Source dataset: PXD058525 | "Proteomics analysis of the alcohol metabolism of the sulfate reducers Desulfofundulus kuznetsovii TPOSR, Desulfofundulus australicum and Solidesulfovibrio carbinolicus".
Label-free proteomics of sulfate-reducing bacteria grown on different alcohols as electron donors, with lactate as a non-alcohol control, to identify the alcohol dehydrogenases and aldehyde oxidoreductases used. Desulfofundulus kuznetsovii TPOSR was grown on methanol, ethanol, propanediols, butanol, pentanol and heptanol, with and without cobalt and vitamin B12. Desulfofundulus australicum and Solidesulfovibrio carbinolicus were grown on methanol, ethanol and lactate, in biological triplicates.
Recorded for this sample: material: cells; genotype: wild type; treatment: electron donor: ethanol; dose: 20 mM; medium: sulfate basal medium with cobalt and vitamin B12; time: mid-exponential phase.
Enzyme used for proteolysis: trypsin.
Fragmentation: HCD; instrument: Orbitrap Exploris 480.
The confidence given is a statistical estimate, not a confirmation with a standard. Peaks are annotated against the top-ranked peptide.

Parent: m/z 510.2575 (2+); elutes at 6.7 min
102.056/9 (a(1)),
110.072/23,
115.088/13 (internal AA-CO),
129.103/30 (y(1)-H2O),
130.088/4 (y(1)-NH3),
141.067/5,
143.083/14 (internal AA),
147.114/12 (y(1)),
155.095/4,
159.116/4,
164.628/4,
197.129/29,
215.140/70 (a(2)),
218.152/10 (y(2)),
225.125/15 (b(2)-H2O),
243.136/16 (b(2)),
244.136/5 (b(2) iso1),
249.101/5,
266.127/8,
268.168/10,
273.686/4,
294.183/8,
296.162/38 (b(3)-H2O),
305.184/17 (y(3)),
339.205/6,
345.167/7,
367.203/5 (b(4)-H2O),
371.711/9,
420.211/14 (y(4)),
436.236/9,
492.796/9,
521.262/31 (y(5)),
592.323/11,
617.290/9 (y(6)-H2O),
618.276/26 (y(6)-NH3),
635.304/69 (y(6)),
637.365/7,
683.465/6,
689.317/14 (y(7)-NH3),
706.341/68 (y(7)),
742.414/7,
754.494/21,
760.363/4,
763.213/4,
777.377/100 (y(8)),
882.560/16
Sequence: ELAANTDSAK
Est. probability: 0.99
Next best: -
Elemental formula: C41H70N12O18 | Theoretical neutral mass: 1018.4931 Da | Intensity explained: 73% | Bond coverage: 8 of 9 | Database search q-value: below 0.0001 | Protein: Efflux transporter periplasmic adaptor subunit (C3Y92_18230, A0A4P6HUB8) | Neutral mass: 1018.500 Da | Order taken from the database: E1-L2